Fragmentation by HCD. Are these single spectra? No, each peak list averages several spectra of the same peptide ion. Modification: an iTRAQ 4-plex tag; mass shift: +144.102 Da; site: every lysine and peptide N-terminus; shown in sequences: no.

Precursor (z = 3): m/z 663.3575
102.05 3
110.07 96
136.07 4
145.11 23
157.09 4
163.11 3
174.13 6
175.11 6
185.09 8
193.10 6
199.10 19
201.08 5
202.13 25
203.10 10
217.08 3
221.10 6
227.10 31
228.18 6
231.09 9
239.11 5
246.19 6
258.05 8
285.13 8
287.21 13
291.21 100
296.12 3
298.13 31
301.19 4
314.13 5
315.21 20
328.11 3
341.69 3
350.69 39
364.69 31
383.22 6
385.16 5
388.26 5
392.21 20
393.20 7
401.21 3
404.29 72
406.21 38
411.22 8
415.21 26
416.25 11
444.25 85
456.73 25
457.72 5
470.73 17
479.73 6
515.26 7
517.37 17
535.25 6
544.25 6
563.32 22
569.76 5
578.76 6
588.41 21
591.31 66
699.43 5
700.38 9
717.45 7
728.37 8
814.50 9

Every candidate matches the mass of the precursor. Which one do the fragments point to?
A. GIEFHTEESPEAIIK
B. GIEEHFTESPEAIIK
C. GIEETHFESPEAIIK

Choice A, GIEFHTEESPEAIIK.

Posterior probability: 0.99
Annotated peaks: 102.05 (Imm-E), 110.07 (Imm-H), 145.11 (tag ion), 157.09 (int SP-CO), 174.13 (a1), 185.09 (int SP), 199.10 (int PE-CO), 201.08 (int EA), 202.13 (b1), 203.10 (int TE-CO), 217.08 (int ES), 221.10 (int HT-H2O), 227.10 (int PE), 231.09 (int TE), 239.11 (int HT), 285.13 (int FH), 287.21 (a2), 291.21 (y1), 296.12 (int ESP-H2O), 298.13 (int PEA), 314.13 (int ESP), 315.21 (b2), 364.69 (b5^2+), 385.16 (int SPEA), 404.29 (y2), 406.21 (b6-H2O^2+), 411.22 (int PEAI), 415.21 (b6^2+), 416.25 (a3), 444.25 (b3), 470.73 (b7-H2O^2+), 479.73 (b7^2+), 517.37 (y3), 535.25 (b8-H2O^2+), 544.25 (b8^2+), 563.32 (a4), 578.76 (b9-H2O^2+), 588.41 (y4), 591.31 (b4), 699.43 (y5-H2O), 700.38 (a5), 717.45 (y5), 728.37 (b5), 814.50 (y6)